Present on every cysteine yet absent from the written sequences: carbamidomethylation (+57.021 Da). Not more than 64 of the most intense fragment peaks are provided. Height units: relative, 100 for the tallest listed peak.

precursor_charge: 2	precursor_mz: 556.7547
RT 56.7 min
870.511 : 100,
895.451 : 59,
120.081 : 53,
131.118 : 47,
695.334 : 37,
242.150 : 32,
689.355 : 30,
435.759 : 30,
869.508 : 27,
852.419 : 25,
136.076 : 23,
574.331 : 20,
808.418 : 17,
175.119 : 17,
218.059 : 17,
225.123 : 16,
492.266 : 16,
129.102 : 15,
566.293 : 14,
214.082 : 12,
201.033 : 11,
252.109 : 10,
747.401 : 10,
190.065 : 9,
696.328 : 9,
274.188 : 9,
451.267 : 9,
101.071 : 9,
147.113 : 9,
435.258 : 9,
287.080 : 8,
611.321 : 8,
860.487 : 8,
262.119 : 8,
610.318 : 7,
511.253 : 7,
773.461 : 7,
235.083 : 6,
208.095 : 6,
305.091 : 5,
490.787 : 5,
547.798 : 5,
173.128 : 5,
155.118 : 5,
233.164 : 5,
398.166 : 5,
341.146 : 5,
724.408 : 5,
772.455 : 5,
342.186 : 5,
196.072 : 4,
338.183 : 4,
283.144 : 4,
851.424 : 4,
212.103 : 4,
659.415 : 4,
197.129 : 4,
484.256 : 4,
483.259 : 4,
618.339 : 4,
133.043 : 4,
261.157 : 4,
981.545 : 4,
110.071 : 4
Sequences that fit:
* GCSIEDIYR, 0.99
Modifications: only the fixed ones
Source protein: Phosphate acetyltransferase (pta, A0A3E4KWR0)
Observed mass: 1111.495 Da
Order not fixed by the main ion series: G1-C2
Identified fragments:
870.511 : 100 [n/a],
895.451 : 59 [y7],
120.081 : 53 [n/a],
131.118 : 47 [n/a],
695.334 : 37 [y5],
242.150 : 32 [n/a],
689.355 : 30 [n/a],
435.759 : 30 [n/a],
869.508 : 27 [n/a],
852.419 : 25 [n/a],
136.076 : 23 [Y immonium],
574.331 : 20 [n/a],
808.418 : 17 [y6],
175.119 : 17 [y1],
218.059 : 17 [b2],
225.123 : 16 [n/a],
492.266 : 16 [n/a],
129.102 : 15 [n/a],
566.293 : 14 [y4],
214.082 : 12 [n/a],
201.033 : 11 [n/a],
252.109 : 10 [n/a],
747.401 : 10 [n/a],
190.065 : 9 [a2],
696.328 : 9 [n/a],
274.188 : 9 [n/a],
451.267 : 9 [y3],
101.071 : 9 [n/a],
147.113 : 9 [n/a],
435.258 : 9 [n/a],
287.080 : 8 [b3-H2O],
611.321 : 8 [n/a],
860.487 : 8 [n/a],
262.119 : 8 [n/a],
610.318 : 7 [n/a],
511.253 : 7 [n/a],
773.461 : 7 [n/a],
235.083 : 6 [n/a],
208.095 : 6 [n/a],
305.091 : 5 [b3],
490.787 : 5 [n/a],
547.798 : 5 [n/a],
173.128 : 5 [n/a],
155.118 : 5 [n/a],
233.164 : 5 [n/a],
398.166 : 5 [n/a],
341.146 : 5 [n/a],
724.408 : 5 [n/a],
772.455 : 5 [n/a],
342.186 : 5 [n/a],
196.072 : 4 [n/a],
338.183 : 4 [y2],
283.144 : 4 [n/a],
851.424 : 4 [n/a],
212.103 : 4 [n/a],
659.415 : 4 [n/a],
197.129 : 4 [n/a],
484.256 : 4 [n/a],
483.259 : 4 [n/a],
618.339 : 4 [n/a],
133.043 : 4 [C(cam) immonium],
261.157 : 4 [n/a],
981.545 : 4 [n/a],
110.071 : 4 [n/a]

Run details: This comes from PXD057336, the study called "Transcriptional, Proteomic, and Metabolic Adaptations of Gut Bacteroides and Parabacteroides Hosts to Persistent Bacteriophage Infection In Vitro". Digestion of the proteins employed trypsin. Fragment spectra were generated by HCD and measured on Orbitrap Exploris 480.